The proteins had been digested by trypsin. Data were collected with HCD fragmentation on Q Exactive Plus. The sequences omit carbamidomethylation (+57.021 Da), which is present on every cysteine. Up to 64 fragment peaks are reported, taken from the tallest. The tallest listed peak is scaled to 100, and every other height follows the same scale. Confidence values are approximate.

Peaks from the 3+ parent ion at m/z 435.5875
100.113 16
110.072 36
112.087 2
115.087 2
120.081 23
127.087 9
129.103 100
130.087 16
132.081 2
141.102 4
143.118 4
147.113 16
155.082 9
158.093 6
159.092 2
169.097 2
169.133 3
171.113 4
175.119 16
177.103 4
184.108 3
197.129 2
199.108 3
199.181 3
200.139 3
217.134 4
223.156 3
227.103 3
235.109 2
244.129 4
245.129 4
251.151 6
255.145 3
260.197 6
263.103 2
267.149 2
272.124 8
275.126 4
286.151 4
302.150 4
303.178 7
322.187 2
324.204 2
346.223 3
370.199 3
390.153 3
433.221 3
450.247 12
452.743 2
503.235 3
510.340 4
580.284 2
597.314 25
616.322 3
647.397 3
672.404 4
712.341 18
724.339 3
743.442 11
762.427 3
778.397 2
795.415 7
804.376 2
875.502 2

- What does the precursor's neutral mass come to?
  A neutral mass of 1303.741 Da follows from (m/z − 1.00728) × 3.

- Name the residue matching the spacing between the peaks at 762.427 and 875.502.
  The two peaks differ by 113.075; this matches leucine or isoleucine (L/I), residue mass 113.084.

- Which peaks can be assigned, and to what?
  110.07 is Imm-H | 120.08 is Imm-F | 129.10 is y1-H2O | 130.09 is y1-NH3 | 147.11 is y1 | 169.10 is b2-NH3 | 260.20 is y2 | 302.15 is internal GPF | 324.20 is y5++ | 390.15 is internal DHH | 503.24 is internal IDHH | 510.34 is y4 | 647.40 is y5 | 762.43 is y6 | 795.42 is b7 | 875.50 is y7

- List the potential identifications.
  KGPFIDHHLLK
Match probability: 99%

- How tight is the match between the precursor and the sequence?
  The calculated value is m/z 435.5873, and the resulting error is +0.4 ppm.

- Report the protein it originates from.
  Small ribosomal subunit protein uS19 (rpsS, A0A177NQG8, Methylomonas koyamae), residues 7 to 17.

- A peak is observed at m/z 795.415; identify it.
  The signal at m/z 795.415 corresponds to b7, namely the first 7 residues (KGPFIDH), charge 1+.

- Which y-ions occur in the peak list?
  y1, y2, y4, y5, y6 and y7.